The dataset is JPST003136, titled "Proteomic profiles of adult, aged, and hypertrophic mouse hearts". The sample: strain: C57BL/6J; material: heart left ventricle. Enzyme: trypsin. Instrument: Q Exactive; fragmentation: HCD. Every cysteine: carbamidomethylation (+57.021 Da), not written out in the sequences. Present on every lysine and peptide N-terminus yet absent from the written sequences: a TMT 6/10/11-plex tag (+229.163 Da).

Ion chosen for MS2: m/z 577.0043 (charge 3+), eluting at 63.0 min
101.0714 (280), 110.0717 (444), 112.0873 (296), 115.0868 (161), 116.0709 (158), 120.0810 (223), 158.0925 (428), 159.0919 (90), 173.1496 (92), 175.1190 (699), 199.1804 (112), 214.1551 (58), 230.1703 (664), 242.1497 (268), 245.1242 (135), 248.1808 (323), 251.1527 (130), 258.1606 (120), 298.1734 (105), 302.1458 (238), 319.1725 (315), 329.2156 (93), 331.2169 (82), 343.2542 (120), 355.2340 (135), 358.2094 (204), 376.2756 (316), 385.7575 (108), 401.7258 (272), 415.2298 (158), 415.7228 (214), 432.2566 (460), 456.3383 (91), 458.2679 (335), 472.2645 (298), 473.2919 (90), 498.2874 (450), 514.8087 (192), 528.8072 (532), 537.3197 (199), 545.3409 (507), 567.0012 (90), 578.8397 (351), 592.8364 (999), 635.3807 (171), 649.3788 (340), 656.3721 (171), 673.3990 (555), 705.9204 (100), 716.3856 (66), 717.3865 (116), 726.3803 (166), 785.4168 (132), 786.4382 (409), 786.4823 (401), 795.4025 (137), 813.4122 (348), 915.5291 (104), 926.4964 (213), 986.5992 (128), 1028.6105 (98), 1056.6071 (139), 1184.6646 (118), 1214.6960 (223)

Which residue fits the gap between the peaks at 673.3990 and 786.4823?
The distance between the peaks is 113.0833, which fits the residue mass of leucine or isoleucine (L/I), 113.0841.

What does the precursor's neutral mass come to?
1727.991 Da, the result of (m/z minus 1.00728) times 3.

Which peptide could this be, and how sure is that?
ERPMSLLQLLGSR, high

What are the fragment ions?
175.1190: y1+
319.1725: y3+
432.2566: y4+
545.3409: y5+
673.3990: y6+
786.4823: y7+
986.5992: y9+
1214.6960: y11+
258.1606: b2++
415.7228: b5++
472.2645: b6++
1056.6071: b7+
528.8072: b7++
1184.6646: b8+
592.8364: b8++
649.3788: b9++
705.9204: b10++
158.0925: y1-NH3+
245.1242: y2-NH3+
302.1458: y3-NH3+
415.2298: y4-NH3+
656.3721: y6-NH3+
498.2874: b2-NH3+
298.1734: b3-NH3++
726.3803: b4-NH3+
813.4122: b5-NH3+
926.4964: b6-NH3+
331.2169: a1+
1028.6105: a7+
214.1551: internal LQ-CO
242.1497: internal LQ
355.2340: internal LLQ
101.0714: imm(Q)
112.0873: imm(R-NH3)
230.1703: tag ion

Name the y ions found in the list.
y1, y3, y4, y5, y6, y7, y9 and y11.